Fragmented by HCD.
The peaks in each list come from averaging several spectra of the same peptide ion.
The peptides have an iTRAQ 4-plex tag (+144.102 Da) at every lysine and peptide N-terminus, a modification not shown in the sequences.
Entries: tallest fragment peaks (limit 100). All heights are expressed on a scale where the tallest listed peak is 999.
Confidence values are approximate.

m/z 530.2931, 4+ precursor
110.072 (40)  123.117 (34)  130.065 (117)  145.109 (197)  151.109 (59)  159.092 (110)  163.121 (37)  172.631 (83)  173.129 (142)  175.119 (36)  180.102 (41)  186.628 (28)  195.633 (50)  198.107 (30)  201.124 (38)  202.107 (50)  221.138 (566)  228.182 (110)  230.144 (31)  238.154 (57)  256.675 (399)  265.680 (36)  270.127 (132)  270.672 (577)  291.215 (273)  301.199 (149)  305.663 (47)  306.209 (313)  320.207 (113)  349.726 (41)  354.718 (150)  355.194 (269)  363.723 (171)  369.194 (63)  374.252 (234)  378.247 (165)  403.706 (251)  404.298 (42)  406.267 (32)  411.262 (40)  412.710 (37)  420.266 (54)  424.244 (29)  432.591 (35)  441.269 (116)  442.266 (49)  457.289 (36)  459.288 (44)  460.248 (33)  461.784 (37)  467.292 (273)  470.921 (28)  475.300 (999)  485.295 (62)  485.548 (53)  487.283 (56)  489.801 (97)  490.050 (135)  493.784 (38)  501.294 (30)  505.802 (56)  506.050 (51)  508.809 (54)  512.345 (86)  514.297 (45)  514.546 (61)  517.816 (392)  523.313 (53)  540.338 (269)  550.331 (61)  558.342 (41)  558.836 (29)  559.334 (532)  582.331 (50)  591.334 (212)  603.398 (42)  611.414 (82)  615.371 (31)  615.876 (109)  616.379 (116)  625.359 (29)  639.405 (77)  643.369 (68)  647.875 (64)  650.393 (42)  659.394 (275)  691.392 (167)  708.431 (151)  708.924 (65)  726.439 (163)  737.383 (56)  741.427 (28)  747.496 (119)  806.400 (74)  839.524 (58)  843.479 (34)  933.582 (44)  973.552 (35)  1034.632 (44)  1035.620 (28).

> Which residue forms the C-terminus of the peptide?
K, that is, lysine.

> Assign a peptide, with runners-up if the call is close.
RAS(ph)VVSLM(ox)TWKPSK
Assignment confidence: firm, 99%

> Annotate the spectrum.
y(1) +K = 291.215, y(2) +S = 378.247, y(3) +P = 475.300, y(3)^2 = 238.154, y(4) +K = 747.496, y(4)^2 = 374.252, y(5) +W = 933.582, y(5)^2 = 467.292, y(6) +T = 1034.632, y(6)^2 = 517.816, y(7)^2 +M(ox) = 591.334, y(8)^2 +L = 647.875, y(9)^2 +S = 691.392, b(1)^2 +R = 151.109, b(2)^2 +A = 186.628, b(3)^2 +S(ph) = 270.127, b(5) +VV = 737.383, b(5)^2 = 369.194, b(6)^2 +S = 412.710, y(3)-18 = 457.289, y(6)-18^2 = 508.809, y(7)-64^2 = 559.334, y(7)-18^2 = 582.331, y(8)-64^2 = 615.876, y(9)-64^2 = 659.394, b(3)-98 = 441.269, b(3)-98^2 = 221.138, b(4)-98 = 540.338, b(4)-98^2 = 270.672, b(5)-98 = 639.405, b(5)-98^2 = 320.207, b(6)-98 = 726.439, b(6)-18 = 806.400, b(6)-98^2 = 363.723, b(6)-18^2 = 403.706, b(7)-98 = 839.524, b(7)-98^2 = 420.266, b(7)-18^2 = 460.248, b(8)-98^2 = 493.784, precursor-98^4 = 505.802, precursor-64^4 = 514.297, int. SL-28 = 173.129, int. SL = 201.124, int. WK = 459.288, int. WKPS = 643.369, imm(W) = 159.092, intact tag = 145.109, b(3)-98 M+1 = 442.266, precursor-98^4 M+1 = 506.050, precursor-64^4 M+1 = 514.546, y(8)-64^2 M+1 = 616.379, y(6) M+1 = 1035.620

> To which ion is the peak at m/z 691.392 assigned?
The peak at m/z 691.392 is y(9)^2: the last 9 residues (SLMTWKPSK), charge 2+.

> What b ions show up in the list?
b1, b2, b3, b5 and b6.